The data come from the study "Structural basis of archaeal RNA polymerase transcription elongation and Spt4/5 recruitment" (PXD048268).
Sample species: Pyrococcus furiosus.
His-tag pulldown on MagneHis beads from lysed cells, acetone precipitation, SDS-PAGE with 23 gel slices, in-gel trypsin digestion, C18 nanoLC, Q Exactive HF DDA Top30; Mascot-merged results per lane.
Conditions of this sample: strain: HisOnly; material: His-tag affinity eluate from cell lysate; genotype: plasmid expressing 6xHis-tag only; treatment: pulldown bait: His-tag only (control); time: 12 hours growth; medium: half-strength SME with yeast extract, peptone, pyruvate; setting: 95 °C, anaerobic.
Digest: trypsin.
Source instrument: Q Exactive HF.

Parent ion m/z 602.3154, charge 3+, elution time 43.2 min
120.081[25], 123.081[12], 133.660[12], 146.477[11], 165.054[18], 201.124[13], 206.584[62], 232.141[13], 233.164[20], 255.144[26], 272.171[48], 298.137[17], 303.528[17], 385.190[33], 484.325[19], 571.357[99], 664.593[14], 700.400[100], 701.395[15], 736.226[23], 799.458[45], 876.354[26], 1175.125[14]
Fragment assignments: 272.17 -> y2 +PR; 484.33 -> y4 +VI; 571.36 -> y5 +S; 700.40 -> y6 +E; 255.14 -> y2-NH3; 876.35 -> b8-NH3; 233.16 -> a2; 120.08 -> immonium F
Ranked matches:
1. IFM[Oxidation]NNEGALVESVIPR: probable, 90%
PTMs: oxidation on M3
Formula: C79H129N21O25S
Calculated monoisotopic mass: 1803.9189 Da
Matched intensity: 53%
Backbone bonds with an ion: 4 of 15
Protein: TldD-like protein (PFDSM3638_05395, A0A5C0XQC9)
Location: 156-171
Protein's organism: Pyrococcus furiosus
Order not fixed by the main ion series: I1-V10, V13-I14, P15-R16